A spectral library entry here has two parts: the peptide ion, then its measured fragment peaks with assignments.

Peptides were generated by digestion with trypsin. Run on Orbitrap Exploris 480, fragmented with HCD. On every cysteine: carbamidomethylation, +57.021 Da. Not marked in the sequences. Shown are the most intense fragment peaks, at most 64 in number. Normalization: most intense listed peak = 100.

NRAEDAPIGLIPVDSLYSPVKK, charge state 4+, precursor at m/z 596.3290
102.055	9	E immonium
120.081	20	?
129.102	25	y1-H2O
130.086	7	y1-NH3
136.075	16	Y immonium
143.118	8	?
147.113	12	y1
169.133	13	?
171.113	8	?
171.149	13	?
183.148	16	?
197.127	9	?
199.144	8	?
199.180	29	?
201.123	26	?
211.144	8	?
227.174	9	?
229.118	10	?
245.095	22	?
284.196	11	internal IGL
291.166	9	?
312.155	9	internal PVD
344.162	10	?
377.677	17	b7^2+
415.200	12	?
471.328	7	y4
493.244	8	?
494.333	8	internal PIGLI
542.328	18	?
558.361	9	y5
564.294	8	?
580.273	33	?
586.256	35	b5
587.268	9	?
616.846	52	y11^2+
648.308	11	?
657.294	100	b6
673.391	11	y12^2+
679.343	30	?
691.351	14	?
721.427	15	y6
722.414	7	?
758.444	12	y14^2+
777.386	32	?
778.401	26	?
779.405	28	?
820.362	9	?
833.453	11	?
848.418	16	?
886.431	8	?
890.395	15	?
891.399	17	?
908.401	12	?
909.416	14	?
924.453	16	b9
947.491	23	b18-H2O^2+
965.461	16	?
989.465	13	?
990.466	16	?
1007.481	11	?
1008.478	15	?
1036.561	18	y9
1037.548	15	b10
1232.688	42	y11
Confidence: secure, 99%

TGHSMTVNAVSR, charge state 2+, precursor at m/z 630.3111
110.071	73	H immonium
129.102	7	?
138.066	5	?
143.082	3	?
147.113	4	?
156.076	2	?
159.077	3	b2
173.092	3	?
175.119	7	y1
195.087	5	internal GH
225.098	11	internal HS
234.098	3	?
245.124	3	y2-NH3
258.145	3	internal AVS
262.150	6	y2
267.109	7	?
268.139	3	a3
278.126	8	b3-H2O
296.093	2	?
296.135	45	b3
320.130	2	?
338.146	8	?
355.172	4	a4
361.218	2	y3
365.157	6	b4-H2O
383.167	16	b4
432.255	4	y4
438.210	2	?
496.197	8	b5-H2O
514.208	8	b5
529.263	4	?
529.764	10	?
537.258	2	?
542.273	18	y10-H2O^2+
546.300	12	y5
551.277	38	y10^2+
562.268	3	?
570.780	3	y11-H2O^2+
576.273	3	?
579.790	3	y11^2+
580.293	3	y11^2+ isotope
594.279	2	?
597.243	4	b6-H2O
598.772	3	?
612.294	3	?
612.794	3	?
613.287	3	?
615.259	3	b6
621.305	31	precursor-H2O^2+
645.370	13	y6
696.316	2	b7-H2O
746.415	40	y7
791.417	5	?
792.413	6	?
793.406	3	?
877.456	43	y8
899.404	3	b9
920.442	3	?
921.454	7	?
946.477	6	y9-H2O
947.458	2	y9-NH3
964.488	100	y9
974.478	3	?
1058.533	3	?
Confidence: secure, 99%